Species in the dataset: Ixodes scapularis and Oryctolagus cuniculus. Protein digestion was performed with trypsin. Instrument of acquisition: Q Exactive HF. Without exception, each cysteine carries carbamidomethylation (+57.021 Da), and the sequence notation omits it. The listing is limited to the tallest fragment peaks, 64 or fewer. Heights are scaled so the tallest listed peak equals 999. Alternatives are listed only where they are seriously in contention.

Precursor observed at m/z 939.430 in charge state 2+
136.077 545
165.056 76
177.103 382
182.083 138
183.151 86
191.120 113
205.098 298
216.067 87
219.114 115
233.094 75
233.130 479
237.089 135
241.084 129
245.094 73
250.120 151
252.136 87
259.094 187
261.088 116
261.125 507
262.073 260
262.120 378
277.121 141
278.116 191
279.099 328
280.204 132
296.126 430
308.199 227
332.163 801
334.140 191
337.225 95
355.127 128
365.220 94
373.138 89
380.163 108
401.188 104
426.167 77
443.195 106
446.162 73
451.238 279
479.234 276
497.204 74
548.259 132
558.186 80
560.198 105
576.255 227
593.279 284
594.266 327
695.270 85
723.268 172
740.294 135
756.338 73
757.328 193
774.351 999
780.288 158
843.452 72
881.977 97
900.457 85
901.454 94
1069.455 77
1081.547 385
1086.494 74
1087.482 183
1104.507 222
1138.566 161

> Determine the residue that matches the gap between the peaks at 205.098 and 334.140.
Between the peaks lies a gap of 129.042, matching glutamate (E), for which the residue mass is 129.043.

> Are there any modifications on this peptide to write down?
Nope.

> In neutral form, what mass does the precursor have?
1876.845 Da = 2 × (m/z − 1.00728).

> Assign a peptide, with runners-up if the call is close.
GFEENYGPPIPYAFNY
Confidence in the match: high, 99%
Alternative assignments: none in contention

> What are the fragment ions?
136.077 = immonium Y; 177.103 = a2; 182.083 = y1; 191.120 = internal AF-CO; 205.098 = b2; 219.114 = internal AF; 233.130 = internal PY-CO; 241.084 = internal EE-H2O; 252.136 = internal GPP; 259.094 = internal EE; 261.125 = internal PY; 262.120 = internal FN; 277.121 = internal FE; 278.116 = y2-H2O; 279.099 = y2-NH3; 296.126 = y2; 308.199 = internal PPI; 332.163 = internal PYA; 334.140 = b3; 355.127 = internal EEN-H2O; 365.220 = internal GPPI; 373.138 = internal EEN; 426.167 = y3-NH3; 443.195 = y3; 479.234 = internal PYAF; 497.204 = y4-NH3; 560.198 = b5-NH3; 593.279 = internal PYAFN; 723.268 = b6-NH3; 740.294 = b6; 757.328 = y6-NH3; 774.351 = y6; 780.288 = b7-NH3; 1081.547 = y9; 1086.494 = b10-H2O; 1087.482 = b10-NH3; 1104.507 = b10; 1138.566 = y10

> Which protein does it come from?
Cuticular protein, putative (IscW_ISCW008454, B7PRE4, Ixodes scapularis), residues 19 to 34 (shared; other genes: 1).

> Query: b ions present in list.
b2, b3, b6 and b10.

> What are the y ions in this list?
y1, y2, y3, y6, y9 and y10.

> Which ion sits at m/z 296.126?
The ion y2 gives the peak at m/z 296.126; it corresponds to the last 2 residues (NY), charge 1+.